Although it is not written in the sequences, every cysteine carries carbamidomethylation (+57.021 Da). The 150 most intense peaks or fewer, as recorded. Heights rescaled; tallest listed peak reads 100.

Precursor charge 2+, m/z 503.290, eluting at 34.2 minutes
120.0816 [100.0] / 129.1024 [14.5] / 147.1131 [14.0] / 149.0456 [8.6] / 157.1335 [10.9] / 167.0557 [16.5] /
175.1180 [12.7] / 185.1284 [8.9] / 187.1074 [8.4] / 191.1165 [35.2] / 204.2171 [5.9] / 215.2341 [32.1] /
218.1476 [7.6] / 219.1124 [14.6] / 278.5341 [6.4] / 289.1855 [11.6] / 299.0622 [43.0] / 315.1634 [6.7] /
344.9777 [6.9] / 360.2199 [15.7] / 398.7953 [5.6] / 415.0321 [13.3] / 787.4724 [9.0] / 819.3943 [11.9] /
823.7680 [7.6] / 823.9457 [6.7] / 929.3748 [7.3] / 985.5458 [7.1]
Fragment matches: 120.0816 is F immonium, 129.1024 is y1-H2O, 147.1131 is y1, 157.1335 is internal IA-CO, 185.1284 is internal IA, 191.1165 is a2, 218.1476 is y2, 219.1124 is b2, 289.1855 is y3, 315.1634 is internal NSL, 360.2199 is y4, 787.4724 is y8
Interpretation: FANSLIAAAK
Est. probability: 0.99
Calculated mass: 1004.5655 Da
Cleavages seen: 5 of 9
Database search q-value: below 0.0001
From protein: Arginine--tRNA ligase (argS, P9WFW5)
Residues: 177-186
Organism: Mycobacterium tuberculosis
Stretches of unproven order: F1-A2, N3-I6

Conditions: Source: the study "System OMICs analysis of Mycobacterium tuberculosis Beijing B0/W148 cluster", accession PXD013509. The sample material stems from Mycobacterium tuberculosis. Recorded for this sample: material: cells; medium: Middlebrook 7H9 with OADC; extract: whole-cell lysate, in-gel trypsin digest. Digestion protease: trypsin. The instrument was Q Exactive.